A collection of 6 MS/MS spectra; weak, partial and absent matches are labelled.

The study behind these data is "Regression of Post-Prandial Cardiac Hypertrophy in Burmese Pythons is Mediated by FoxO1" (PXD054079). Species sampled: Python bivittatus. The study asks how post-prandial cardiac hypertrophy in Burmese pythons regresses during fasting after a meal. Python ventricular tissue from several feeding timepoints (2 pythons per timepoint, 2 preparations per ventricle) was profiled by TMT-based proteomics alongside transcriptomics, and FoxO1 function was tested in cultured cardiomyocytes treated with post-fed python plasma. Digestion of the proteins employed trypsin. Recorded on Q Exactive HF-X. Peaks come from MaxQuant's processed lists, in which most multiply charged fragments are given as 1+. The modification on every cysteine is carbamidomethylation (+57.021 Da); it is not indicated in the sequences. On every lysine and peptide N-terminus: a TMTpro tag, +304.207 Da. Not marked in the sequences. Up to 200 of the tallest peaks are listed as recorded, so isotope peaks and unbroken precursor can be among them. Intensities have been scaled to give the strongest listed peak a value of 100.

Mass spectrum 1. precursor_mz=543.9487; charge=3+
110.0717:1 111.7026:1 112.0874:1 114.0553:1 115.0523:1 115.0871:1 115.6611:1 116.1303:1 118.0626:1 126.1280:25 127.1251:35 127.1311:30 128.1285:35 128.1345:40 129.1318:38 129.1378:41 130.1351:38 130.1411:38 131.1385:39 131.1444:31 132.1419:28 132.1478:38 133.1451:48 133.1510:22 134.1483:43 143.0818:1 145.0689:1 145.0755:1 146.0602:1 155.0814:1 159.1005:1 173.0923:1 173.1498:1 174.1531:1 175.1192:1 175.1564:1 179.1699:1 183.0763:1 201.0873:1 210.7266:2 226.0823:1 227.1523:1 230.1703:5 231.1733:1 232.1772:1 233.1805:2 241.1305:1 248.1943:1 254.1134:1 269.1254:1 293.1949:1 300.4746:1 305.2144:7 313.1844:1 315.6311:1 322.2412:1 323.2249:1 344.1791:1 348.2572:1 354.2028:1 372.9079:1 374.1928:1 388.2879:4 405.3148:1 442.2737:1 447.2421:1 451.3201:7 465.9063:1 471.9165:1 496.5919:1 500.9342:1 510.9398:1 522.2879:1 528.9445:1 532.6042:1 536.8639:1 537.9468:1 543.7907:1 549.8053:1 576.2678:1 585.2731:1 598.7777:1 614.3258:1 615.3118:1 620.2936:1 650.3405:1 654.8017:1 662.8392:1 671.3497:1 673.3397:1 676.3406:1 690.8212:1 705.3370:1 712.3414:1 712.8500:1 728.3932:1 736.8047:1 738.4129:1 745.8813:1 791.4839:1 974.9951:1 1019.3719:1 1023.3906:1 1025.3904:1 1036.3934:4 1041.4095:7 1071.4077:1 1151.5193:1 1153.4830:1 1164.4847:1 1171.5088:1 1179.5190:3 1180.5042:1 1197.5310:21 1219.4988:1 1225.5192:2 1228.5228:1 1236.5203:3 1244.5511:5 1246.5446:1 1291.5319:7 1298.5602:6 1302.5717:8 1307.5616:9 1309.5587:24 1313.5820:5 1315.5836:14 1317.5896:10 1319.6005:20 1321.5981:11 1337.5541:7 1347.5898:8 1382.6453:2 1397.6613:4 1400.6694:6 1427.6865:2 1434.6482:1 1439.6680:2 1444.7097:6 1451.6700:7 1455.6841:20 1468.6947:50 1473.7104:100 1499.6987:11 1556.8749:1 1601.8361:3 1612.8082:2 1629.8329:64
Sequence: no peptide assigned

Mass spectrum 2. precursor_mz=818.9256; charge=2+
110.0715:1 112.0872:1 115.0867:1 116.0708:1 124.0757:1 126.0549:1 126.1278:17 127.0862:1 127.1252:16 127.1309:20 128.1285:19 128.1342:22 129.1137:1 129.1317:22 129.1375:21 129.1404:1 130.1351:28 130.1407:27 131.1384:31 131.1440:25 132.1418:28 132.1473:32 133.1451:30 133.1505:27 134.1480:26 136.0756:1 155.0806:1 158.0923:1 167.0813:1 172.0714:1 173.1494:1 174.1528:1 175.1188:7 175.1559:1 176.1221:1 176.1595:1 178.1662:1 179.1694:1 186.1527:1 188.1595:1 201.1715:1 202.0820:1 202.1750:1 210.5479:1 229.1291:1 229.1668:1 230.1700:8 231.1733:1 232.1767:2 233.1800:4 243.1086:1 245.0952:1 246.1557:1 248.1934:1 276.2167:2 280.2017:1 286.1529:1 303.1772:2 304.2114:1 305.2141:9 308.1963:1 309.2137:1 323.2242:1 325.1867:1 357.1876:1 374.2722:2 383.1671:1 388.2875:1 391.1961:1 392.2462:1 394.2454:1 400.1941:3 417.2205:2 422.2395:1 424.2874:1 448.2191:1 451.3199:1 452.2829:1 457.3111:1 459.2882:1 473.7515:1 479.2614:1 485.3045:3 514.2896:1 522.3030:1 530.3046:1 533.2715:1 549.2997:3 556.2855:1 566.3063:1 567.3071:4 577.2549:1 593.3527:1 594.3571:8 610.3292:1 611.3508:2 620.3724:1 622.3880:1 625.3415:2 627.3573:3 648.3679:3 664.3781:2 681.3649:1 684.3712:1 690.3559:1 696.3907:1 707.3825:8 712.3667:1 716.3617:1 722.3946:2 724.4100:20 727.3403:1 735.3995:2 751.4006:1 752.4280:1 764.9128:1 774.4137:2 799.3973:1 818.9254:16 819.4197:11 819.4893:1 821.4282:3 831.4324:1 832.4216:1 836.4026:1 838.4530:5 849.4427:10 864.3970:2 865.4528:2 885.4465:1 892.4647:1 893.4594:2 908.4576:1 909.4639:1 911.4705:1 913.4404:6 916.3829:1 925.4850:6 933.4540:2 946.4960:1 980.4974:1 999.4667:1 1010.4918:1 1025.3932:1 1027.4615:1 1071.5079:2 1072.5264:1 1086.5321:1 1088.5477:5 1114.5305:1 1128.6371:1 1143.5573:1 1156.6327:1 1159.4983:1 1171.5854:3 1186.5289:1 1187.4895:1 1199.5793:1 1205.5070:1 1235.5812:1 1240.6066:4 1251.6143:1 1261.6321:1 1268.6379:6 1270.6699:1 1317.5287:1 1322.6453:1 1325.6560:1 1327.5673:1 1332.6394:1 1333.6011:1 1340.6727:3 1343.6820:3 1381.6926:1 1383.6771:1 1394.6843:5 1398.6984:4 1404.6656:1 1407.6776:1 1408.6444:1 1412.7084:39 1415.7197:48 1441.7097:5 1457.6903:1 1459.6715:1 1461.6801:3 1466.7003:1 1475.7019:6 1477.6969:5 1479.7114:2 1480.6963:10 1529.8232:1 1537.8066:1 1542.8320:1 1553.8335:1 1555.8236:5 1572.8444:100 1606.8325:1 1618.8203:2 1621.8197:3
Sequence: unknown

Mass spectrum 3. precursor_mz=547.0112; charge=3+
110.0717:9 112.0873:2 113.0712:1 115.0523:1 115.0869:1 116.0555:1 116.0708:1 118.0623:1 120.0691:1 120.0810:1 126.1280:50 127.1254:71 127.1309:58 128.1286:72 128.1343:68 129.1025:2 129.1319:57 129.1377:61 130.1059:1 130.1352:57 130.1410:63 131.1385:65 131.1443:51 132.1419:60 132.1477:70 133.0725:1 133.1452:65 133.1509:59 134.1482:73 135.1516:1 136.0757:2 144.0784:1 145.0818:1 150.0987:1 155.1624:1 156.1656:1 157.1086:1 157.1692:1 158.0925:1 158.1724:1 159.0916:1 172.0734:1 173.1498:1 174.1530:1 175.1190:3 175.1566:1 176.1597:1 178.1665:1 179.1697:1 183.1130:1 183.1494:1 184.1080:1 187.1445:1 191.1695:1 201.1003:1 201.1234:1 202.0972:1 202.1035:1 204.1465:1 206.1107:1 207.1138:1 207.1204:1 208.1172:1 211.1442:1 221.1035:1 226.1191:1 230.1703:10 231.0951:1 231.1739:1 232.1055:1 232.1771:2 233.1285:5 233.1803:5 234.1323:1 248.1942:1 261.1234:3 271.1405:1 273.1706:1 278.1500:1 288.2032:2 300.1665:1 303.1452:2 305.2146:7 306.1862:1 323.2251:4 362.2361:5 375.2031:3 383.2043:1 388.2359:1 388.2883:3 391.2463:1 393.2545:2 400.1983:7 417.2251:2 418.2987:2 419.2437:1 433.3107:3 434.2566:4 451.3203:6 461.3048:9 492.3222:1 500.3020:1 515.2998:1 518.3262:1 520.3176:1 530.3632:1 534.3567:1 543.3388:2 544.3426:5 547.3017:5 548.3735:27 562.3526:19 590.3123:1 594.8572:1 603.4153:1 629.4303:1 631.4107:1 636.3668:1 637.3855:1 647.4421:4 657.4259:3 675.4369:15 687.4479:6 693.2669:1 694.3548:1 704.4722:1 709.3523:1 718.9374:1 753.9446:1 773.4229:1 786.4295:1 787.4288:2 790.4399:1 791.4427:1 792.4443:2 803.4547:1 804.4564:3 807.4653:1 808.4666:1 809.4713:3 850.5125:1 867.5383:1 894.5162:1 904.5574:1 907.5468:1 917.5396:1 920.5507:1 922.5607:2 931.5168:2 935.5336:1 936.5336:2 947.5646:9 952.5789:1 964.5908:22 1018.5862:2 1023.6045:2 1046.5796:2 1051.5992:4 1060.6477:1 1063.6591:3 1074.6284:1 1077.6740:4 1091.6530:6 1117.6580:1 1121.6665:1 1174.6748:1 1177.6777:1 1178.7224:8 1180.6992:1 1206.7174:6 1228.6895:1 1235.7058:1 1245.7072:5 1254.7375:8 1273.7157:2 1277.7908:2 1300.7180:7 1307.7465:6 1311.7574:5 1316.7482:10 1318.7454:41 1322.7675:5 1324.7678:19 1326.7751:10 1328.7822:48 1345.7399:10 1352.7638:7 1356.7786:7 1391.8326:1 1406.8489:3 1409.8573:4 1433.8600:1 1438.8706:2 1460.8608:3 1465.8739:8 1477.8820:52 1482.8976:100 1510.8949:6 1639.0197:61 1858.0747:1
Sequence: unidentified

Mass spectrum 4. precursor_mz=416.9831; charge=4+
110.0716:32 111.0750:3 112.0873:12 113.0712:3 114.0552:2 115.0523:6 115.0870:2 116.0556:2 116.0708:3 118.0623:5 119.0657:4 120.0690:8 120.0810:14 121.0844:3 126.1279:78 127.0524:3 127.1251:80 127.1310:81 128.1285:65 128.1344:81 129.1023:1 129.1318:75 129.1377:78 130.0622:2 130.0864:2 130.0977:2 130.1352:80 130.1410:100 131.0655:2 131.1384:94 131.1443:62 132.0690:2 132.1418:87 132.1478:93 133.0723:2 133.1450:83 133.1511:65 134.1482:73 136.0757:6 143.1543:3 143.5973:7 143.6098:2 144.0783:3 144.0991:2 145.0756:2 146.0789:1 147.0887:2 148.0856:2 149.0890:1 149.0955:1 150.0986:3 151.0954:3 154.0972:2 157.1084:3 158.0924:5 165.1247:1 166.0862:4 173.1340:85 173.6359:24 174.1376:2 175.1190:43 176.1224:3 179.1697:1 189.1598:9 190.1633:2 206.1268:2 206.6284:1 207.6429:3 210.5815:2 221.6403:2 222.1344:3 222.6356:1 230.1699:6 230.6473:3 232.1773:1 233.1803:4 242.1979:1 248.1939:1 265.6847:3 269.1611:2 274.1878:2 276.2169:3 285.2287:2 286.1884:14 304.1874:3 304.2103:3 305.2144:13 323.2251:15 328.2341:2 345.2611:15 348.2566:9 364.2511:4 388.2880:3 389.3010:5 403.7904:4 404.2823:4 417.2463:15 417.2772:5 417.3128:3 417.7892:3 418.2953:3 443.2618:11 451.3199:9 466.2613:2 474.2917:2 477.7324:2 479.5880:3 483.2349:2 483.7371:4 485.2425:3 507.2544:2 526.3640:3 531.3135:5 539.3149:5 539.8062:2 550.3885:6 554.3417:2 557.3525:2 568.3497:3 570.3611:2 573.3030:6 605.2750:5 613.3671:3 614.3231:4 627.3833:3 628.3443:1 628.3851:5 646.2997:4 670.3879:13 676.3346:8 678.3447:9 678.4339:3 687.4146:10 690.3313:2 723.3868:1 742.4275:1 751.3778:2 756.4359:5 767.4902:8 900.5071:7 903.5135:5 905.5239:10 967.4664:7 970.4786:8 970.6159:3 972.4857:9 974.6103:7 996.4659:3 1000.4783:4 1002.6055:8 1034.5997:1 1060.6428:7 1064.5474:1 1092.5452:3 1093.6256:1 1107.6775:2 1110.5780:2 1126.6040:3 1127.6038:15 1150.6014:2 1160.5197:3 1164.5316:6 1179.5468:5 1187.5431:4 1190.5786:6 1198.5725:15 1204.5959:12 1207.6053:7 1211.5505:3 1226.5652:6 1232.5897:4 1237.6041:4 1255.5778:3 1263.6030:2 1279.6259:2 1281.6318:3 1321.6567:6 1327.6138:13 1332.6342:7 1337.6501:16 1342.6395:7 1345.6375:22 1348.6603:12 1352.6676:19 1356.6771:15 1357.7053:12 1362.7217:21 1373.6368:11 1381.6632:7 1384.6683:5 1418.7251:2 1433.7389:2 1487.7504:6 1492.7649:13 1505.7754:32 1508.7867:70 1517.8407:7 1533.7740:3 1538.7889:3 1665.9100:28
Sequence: not identified

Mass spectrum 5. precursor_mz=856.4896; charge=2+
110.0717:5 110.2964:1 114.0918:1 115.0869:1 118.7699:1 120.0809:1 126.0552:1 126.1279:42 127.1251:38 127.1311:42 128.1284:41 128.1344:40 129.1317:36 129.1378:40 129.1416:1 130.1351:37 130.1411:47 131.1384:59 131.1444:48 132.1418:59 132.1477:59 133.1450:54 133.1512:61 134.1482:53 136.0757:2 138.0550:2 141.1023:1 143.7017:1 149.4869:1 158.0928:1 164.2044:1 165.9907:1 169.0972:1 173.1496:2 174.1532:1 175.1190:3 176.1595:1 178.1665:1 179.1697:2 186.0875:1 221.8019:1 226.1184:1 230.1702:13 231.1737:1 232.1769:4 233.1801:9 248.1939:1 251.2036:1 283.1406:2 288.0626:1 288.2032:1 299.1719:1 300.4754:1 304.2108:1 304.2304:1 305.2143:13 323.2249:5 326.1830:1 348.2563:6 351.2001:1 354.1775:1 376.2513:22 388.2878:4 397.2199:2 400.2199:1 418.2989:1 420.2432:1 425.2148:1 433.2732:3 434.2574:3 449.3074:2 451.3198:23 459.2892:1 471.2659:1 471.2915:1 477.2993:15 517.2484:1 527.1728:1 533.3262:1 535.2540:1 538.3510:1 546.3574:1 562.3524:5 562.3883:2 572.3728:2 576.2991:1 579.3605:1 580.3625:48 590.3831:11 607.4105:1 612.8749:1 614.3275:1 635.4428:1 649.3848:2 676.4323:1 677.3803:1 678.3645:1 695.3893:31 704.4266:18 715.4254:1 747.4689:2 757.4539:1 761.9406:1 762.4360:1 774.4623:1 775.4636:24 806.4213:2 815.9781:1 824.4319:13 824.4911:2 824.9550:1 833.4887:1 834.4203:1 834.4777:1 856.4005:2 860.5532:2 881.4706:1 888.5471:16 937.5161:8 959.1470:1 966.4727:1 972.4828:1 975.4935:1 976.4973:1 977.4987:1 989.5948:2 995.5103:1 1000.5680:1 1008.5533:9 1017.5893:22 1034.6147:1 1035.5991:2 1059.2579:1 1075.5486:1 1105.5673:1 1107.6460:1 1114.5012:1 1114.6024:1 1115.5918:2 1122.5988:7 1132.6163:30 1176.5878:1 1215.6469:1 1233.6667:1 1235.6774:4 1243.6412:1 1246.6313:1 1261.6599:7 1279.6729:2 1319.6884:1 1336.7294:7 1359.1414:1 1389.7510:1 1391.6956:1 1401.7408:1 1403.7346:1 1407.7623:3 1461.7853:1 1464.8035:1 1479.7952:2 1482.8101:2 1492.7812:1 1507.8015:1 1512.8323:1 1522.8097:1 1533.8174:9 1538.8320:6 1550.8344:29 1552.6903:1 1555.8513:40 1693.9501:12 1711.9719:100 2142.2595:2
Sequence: no reliable match

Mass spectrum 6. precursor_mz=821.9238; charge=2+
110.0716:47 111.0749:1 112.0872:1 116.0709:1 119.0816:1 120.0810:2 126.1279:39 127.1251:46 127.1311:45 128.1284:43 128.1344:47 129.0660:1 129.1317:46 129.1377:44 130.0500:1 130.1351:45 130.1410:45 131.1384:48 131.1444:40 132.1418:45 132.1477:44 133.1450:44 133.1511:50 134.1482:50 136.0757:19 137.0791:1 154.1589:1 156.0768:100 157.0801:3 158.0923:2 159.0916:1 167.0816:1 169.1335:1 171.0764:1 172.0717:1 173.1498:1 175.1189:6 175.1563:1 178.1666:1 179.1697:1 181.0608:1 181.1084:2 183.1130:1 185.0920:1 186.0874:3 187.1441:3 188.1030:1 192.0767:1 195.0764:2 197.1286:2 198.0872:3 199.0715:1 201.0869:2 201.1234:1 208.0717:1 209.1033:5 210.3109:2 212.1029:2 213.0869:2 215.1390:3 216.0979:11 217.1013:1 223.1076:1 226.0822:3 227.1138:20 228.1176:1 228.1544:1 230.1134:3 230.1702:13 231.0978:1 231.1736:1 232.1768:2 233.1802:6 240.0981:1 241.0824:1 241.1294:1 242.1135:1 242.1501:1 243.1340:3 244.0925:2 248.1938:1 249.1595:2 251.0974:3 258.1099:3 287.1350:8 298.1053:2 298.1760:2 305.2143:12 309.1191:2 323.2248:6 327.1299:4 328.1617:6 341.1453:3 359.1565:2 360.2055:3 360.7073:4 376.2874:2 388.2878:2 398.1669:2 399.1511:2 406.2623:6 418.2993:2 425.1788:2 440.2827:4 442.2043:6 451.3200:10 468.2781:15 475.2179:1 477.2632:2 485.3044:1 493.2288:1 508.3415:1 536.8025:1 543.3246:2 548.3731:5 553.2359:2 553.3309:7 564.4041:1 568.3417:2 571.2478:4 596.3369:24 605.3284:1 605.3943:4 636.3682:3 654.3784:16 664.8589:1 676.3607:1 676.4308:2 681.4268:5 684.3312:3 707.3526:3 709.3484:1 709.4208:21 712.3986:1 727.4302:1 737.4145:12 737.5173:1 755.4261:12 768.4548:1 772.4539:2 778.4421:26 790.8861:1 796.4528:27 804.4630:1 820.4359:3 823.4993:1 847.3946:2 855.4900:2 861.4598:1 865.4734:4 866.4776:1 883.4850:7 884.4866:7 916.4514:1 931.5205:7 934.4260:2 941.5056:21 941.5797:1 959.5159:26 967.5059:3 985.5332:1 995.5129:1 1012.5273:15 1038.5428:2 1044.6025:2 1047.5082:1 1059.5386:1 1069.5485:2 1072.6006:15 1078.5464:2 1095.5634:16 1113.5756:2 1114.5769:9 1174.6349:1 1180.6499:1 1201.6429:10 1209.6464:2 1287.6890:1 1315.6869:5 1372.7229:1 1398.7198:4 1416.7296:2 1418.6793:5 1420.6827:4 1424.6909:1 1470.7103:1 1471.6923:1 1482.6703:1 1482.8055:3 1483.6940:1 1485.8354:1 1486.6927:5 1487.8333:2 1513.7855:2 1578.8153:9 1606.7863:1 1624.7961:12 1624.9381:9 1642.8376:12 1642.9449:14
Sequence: unknown